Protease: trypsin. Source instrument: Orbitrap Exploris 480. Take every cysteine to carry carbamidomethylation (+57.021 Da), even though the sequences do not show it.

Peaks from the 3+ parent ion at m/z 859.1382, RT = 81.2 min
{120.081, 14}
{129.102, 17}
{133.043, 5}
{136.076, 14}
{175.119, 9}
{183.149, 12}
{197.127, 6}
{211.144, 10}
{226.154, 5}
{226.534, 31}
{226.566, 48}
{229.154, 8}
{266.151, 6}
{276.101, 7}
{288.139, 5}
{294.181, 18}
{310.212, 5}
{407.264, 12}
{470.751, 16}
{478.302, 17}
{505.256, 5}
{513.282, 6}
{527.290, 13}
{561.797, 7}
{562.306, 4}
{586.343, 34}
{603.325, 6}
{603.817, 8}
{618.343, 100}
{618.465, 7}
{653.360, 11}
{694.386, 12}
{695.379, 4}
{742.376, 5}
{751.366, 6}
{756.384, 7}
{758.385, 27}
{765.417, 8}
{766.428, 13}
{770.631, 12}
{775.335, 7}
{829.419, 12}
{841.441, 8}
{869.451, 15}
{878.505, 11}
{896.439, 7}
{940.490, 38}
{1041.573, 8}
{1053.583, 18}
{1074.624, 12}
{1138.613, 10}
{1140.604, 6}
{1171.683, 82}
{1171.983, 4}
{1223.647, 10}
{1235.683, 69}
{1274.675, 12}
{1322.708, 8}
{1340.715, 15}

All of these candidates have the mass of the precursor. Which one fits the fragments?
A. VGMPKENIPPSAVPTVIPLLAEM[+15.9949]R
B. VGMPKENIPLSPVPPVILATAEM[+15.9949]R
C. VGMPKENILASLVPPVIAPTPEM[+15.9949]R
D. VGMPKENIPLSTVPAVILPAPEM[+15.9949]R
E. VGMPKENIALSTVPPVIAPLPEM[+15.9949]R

Select E (VGMPKENIALSTVPPVIAPLPEM[+15.9949]R). Matches (b and y ions) = 5 for A, 5 for B, 10 for C, 7 for D and 17 for E.

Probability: 0.99
Ions assigned:
129.102  a2
175.119  y1
183.149  internal-PL-CO
197.127  internal-VP
211.144  internal-PL
226.154  internal-PK
288.139  b3
294.181  internal-VPP
310.212  internal-PVI
407.264  internal-PPVI
470.751  b9 2+
478.302  internal-PPVIA
513.282  b5
527.290  b10 2+
561.797  b11-H2O 2+
562.306  b11-NH3 2+
586.343  y11-CH4SO 2+
618.343  y11 2+
653.360  internal-PKENIA
694.386  y6-CH4SO
756.384  b7
758.385  y6
829.419  y7
869.451  b8
878.505  y8-CH4SO
940.490  b9
1041.573  y9
1053.583  b10
1074.624  y10-CH4SO
1138.613  y10
1140.604  b11
1171.683  y11-CH4SO
1223.647  b12-H2O
1235.683  y11
1322.708  b13-H2O
1340.715  b13